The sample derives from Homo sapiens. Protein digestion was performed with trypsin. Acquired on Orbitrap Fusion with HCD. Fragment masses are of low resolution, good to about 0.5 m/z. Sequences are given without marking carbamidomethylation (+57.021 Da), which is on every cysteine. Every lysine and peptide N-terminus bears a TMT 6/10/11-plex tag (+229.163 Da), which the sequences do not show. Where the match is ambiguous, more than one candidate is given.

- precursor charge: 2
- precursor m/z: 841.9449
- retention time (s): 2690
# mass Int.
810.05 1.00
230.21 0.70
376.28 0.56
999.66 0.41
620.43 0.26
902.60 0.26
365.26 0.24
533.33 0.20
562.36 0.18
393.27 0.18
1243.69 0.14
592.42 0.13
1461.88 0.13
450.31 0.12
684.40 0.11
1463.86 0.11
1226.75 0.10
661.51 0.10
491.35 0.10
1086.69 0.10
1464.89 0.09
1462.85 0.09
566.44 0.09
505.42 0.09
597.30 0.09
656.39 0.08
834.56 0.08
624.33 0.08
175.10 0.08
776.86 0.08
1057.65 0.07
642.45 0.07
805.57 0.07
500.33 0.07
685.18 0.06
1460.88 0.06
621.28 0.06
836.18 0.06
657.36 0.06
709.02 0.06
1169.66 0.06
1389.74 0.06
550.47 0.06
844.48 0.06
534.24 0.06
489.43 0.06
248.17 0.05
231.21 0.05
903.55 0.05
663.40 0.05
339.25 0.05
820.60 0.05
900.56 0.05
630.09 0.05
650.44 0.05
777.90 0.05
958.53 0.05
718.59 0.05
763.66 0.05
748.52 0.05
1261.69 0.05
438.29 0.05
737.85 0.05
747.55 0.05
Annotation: {"y1": 376.28, "y2": 491.35, "y3": 562.36, "y4": 661.51, "y5": 748.52, "y6": 805.57, "y7": 902.60, "y8": 999.66, "y8^2": 500.33, "y9": 1086.69, "b1": 393.27, "b2": 450.31, "b3": 597.30, "b4": 684.40, "a1": 365.26, "a4": 656.39, "y7 isotope": 903.55}
Top candidate: YGM(ox)SPPGSVADK (confidence 0.99)
PTMs: oxidation on M3; Monoisotopic mass: 1681.8751 Da; Mass error: +0.1 ppm; Share of listed intensity explained: 35%; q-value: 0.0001; Protein match: Large ribosomal subunit protein uL24m (MRPL24, Q96A35); Location: 21-32; Precursor neutral mass: 1681.875 Da; Stretches of unproven order: none